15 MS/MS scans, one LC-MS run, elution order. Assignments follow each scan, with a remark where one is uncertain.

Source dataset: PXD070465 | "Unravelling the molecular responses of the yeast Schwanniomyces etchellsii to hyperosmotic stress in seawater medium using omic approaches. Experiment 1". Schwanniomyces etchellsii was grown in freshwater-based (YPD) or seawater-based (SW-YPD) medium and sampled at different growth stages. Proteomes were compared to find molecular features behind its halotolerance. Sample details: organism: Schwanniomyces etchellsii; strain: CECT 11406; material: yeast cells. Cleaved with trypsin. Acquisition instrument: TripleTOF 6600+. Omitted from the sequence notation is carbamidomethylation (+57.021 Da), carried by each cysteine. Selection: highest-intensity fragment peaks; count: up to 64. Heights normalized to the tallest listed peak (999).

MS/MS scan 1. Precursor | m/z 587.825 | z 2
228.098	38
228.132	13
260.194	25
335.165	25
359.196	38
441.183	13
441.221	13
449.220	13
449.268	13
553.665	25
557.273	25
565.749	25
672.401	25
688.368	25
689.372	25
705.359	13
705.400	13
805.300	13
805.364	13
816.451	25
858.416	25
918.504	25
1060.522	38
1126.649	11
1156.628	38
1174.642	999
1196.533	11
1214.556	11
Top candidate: STGLKNAADGLK, probable
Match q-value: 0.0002
Residues whose order the peaks leave open: S1-L4, N6-D9, L11-K12
Ions assigned: 228.098 b(3)-H2O; 260.194 y(2); 359.196 b(4); 449.220 b(10)-H2O^2; 688.368 y(7); 816.451 y(8); 858.416 b(9)

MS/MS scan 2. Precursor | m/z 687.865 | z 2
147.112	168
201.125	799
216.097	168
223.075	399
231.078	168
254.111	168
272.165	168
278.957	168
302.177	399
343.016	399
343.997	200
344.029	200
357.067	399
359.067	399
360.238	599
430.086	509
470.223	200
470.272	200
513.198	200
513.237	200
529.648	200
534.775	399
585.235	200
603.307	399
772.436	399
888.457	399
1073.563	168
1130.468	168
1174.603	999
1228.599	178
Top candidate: TVTSVDISPDGKR, probable
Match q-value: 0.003
Residues whose order the peaks leave open: T1-V2, S4-D6, I7-D10, G11-R13
Ions assigned: 201.125 b(2); 302.177 b(3); 360.238 y(3); 470.272 b(5)-H2O; 603.307 b(6); 772.436 y(7); 1073.563 y(10); 1174.603 y(11)

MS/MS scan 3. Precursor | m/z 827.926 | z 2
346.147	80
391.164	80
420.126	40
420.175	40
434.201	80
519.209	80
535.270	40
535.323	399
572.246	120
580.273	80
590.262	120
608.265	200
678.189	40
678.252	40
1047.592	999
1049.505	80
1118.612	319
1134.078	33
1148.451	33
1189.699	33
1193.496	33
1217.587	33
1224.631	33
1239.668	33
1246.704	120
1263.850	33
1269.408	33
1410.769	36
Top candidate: TGSYGAAPSGVTAPPPPK, probable
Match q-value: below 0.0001
Residues whose order the peaks leave open: T1-A6, P8-T12, P15-K18
Ions assigned: 391.164 b(4)-H2O; 519.209 b(6)-H2O; 535.323 y(5); 580.273 a(7); 590.262 b(7)-H2O; 608.265 b(7); 1047.592 y(11); 1049.505 b(12); 1118.612 y(12); 1217.587 b(14)

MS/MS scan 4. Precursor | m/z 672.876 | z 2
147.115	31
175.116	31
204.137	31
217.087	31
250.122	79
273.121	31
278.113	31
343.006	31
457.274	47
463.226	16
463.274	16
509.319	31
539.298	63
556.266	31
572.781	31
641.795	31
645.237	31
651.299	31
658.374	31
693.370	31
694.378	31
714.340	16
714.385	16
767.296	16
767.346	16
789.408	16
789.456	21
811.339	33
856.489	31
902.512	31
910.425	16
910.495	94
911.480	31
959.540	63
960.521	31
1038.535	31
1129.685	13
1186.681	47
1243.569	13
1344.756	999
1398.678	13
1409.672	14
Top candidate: SAGGIGLHIHNIR, probable
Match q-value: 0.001
Residues whose order the peaks leave open: S1-A2, G6-L7, H10-I12
Ions assigned: 175.116 y(1); 273.121 b(4); 539.298 y(4); 693.370 b(8); 789.456 y(6); 959.540 y(8); 1186.681 y(11); 1344.756 prec

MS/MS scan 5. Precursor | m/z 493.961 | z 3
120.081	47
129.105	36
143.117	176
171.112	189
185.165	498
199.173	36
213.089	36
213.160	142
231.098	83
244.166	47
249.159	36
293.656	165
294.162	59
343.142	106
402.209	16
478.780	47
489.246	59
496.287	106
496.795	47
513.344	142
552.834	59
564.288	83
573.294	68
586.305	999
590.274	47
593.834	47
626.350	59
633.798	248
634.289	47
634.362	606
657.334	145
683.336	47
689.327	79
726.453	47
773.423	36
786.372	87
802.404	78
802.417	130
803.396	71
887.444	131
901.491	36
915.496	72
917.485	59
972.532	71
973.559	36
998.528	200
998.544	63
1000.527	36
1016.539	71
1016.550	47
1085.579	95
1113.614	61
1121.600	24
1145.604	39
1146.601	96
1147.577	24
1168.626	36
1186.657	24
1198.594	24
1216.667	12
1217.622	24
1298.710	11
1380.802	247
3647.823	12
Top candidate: VLYIHQNVPGVLK, confident
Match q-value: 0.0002
Residues whose order the peaks leave open: H5-Q6, N7-V8, P9-G10, V11-K13
Ions assigned: 185.165 a(2); 213.160 b(2); 496.287 y(9)^2; 513.344 y(5); 552.834 y(10)^2; 634.362 y(11)^2; 726.453 y(7); 1121.600 b(10); 1380.802 y(12)

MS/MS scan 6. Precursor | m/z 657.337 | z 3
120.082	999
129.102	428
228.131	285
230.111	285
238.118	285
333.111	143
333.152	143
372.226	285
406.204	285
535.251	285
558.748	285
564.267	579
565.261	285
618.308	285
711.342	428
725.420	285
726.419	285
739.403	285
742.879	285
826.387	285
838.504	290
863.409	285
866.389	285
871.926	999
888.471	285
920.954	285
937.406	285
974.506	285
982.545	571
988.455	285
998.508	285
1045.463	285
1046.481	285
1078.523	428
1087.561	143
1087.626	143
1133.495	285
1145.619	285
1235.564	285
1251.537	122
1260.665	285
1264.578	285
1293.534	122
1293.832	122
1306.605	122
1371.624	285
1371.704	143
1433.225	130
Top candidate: TKPGDIIISGYNFGTGSSR, probable
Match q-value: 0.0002
Residues whose order the peaks leave open: T1-I7, G14-T15, G16-R19
Ions assigned: 120.082 F immonium; 406.204 y(4); 564.267 y(6); 711.342 y(7); 725.420 b(7); 838.504 b(8); 982.545 b(10); 988.455 y(9); 1045.463 y(10); 1145.619 b(11)

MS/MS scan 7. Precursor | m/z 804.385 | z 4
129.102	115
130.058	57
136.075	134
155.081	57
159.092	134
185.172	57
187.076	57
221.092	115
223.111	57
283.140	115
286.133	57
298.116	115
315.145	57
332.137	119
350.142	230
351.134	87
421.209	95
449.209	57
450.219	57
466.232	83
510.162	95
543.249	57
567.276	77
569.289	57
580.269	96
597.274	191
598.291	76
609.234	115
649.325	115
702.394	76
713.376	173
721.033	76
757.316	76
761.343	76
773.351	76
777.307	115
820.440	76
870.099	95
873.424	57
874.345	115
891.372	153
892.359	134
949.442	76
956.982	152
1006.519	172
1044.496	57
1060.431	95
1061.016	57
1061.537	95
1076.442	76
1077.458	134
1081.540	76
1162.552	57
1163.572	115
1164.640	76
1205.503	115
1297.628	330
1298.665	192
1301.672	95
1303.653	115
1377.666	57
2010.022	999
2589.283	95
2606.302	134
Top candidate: YGEVCPANWQPGSETIKPGVDSAKEYFGK, probable
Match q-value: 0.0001
Residues whose order the peaks leave open: Y1-G2, E3-V4, P6-N8, G12-E14, T15-I16, P18-V20, D21-K29
Ions assigned: 129.102 y(1)-H2O; 136.075 Y immonium; 155.081 PG internal; 159.092 W immonium; 221.092 b(2); 283.140 PAN internal; 315.145 WQ internal; 421.209 a(4); 449.209 b(4); 609.234 b(5); 649.325 y(12)^2; 713.376 y(13)^2; 820.440 y(15)^2; 874.345 b(8)-NH3; 891.372 b(8); 956.982 y(18)^2; 1044.496 y(9); 1060.431 b(9)-NH3; 1061.016 y(20)-NH3^2; 1077.458 b(9); 1205.503 b(10); 1297.628 y(12); 1303.653 y(24)^2; 2010.022 y(19); 2589.283 y(24)-NH3; 2606.302 y(24)

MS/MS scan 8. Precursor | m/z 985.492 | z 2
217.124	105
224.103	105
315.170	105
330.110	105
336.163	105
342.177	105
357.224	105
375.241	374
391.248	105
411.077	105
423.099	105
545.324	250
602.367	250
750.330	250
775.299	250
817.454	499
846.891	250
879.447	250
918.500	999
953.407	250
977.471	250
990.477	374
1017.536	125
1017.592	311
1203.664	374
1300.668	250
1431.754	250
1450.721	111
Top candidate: LFYDNNWVTGTGGGISIR, probable
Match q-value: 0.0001
Residues whose order the peaks leave open: L1-D4, G10-G12, G13-I15, S16-R18
Ions assigned: 315.170 GGIS internal; 357.224 y(3)-H2O; 375.241 y(3); 602.367 y(6); 750.330 b(6)-NH3; 817.454 y(9); 846.891 y(16)-NH3^2; 918.500 y(10); 953.407 b(7); 1017.592 y(11); 1203.664 y(12); 1300.668 y(13)-NH3; 1431.754 y(14)

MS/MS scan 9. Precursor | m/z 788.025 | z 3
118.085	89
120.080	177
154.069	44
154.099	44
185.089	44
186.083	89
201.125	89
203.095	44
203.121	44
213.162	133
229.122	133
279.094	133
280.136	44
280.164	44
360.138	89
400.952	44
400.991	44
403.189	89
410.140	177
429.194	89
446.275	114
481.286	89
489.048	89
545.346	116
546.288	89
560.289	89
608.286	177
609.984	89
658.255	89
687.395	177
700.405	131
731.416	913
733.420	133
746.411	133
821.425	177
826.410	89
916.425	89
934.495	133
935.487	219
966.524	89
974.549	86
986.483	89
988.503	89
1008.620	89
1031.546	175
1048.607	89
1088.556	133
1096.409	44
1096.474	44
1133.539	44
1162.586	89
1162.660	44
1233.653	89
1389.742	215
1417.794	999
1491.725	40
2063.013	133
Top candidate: YDMVTEEDFANINSGMVATVR, probable
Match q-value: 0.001
Residues whose order the peaks leave open: Y1-D2, V4-I12, N13-S14, G15-M16, A18-R21
Ions assigned: 120.080 F immonium; 279.094 b(2); 410.140 b(3); 446.275 y(4); 545.346 y(5); 733.420 y(7); 934.495 y(9)

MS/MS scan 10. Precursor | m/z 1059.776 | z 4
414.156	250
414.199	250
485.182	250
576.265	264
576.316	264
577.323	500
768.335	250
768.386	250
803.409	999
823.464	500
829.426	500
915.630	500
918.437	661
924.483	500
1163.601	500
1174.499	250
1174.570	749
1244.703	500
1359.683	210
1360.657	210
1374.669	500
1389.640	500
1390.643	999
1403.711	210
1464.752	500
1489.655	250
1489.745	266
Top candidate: IFDGVTVEQSTTQKDELVVSGNSLEAVSQNAADVQQICR, possible
Ions assigned: 803.409 y(6); 918.437 y(7); 1374.669 b(26)^2; 1389.640 y(12)

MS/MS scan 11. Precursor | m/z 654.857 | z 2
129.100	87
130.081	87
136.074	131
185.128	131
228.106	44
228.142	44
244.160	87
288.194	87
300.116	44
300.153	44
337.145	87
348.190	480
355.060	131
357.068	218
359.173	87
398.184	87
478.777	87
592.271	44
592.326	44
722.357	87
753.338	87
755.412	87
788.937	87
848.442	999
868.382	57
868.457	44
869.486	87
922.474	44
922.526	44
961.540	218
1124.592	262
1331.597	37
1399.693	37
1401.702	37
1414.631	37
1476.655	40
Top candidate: ALYIPNWIYR, probable
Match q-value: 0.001
Residues whose order the peaks leave open: A1-L2, P5-R10
Ions assigned: 136.074 Y immonium; 185.128 b(2); 348.190 b(3); 398.184 PNW internal; 848.442 y(6); 961.540 y(7); 1124.592 y(8)

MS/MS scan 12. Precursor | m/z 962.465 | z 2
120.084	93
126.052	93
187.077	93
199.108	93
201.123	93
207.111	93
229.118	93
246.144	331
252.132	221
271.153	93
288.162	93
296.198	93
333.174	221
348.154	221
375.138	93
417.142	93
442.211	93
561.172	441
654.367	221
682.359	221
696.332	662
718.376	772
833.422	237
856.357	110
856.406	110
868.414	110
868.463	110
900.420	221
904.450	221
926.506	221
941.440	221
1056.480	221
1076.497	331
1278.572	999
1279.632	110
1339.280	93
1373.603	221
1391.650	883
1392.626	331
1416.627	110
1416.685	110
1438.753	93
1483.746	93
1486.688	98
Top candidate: VGTM[+15.9949]SILDAGDSDILSSIN, probable
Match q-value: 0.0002
Residues whose order the peaks leave open: V1-L7, G10-D11, S12-D13, L15-S16, I18-N19
Ions assigned: 201.123 SI internal; 229.118 y(2)-NH3; 246.144 y(2); 333.174 y(3); 718.376 b(7); 833.422 b(8); 904.450 b(9); 1076.497 b(11); 1278.572 b(13); 1373.603 b(14)-H2O; 1391.650 b(14); 1486.688 b(15)-H2O

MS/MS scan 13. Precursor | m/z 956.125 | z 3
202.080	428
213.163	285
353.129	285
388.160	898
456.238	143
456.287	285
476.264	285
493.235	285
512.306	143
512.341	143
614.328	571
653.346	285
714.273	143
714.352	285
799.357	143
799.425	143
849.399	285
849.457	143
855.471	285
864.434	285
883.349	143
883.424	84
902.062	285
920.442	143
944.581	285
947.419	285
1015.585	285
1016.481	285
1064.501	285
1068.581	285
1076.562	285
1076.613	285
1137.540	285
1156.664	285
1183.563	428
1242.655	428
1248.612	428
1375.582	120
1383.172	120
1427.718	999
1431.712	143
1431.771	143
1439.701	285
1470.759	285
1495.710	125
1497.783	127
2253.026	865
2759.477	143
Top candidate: SNWLIGSDSWSYDLGSSGVHNLISSGK, probable
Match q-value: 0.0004
Residues whose order the peaks leave open: S1-N2, G6-Y12, D13-L14, G15-V19, H20-K27
Ions assigned: 202.080 b(2); 388.160 b(3); 614.328 b(5); 653.346 b(6)-H2O; 855.471 y(8); 1183.563 y(23)^2; 1242.655 y(13); 1470.759 y(15); 2253.026 y(22)

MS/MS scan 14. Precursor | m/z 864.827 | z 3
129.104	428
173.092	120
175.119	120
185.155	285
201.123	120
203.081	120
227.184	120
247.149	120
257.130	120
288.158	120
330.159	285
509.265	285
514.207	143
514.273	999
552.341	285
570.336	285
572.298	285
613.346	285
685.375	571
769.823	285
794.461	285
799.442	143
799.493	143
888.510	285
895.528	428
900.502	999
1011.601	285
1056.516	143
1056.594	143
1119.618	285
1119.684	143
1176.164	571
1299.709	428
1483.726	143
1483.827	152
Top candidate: IELSELLTPGLKGELVTSVVPNGAR, probable
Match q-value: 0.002
Residues whose order the peaks leave open: I1-E5, L7-V16, S18-V19, P21-A24
Ions assigned: 175.119 y(1); 288.158 VTS internal; 514.273 y(5); 572.298 b(5); 613.346 y(6); 685.375 b(6); 799.442 y(8); 888.510 b(17)-H2O^2; 900.502 y(9)

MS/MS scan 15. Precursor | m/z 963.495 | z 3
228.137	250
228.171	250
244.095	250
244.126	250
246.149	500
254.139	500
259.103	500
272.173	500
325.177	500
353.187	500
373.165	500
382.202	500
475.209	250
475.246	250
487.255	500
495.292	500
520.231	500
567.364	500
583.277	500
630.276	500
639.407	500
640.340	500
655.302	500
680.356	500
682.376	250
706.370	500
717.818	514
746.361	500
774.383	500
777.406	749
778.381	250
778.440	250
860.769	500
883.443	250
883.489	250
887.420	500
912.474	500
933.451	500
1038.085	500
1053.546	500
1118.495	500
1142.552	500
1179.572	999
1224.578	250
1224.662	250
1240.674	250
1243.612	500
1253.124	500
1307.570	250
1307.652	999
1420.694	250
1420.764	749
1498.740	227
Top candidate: [+42.0106]-SFPLVCLGNPLLDLQSDVTPEYLQK, probable
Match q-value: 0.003
Residues whose order the peaks leave open: S1-L4, V5-C6, L7-L14, S16-T19, E21-K25
Ions assigned: 259.103 b(2)-H2O; 487.255 b(4); 680.356 y(5); 746.361 b(6); 777.406 y(6); 1179.572 y(10); 1307.652 y(11)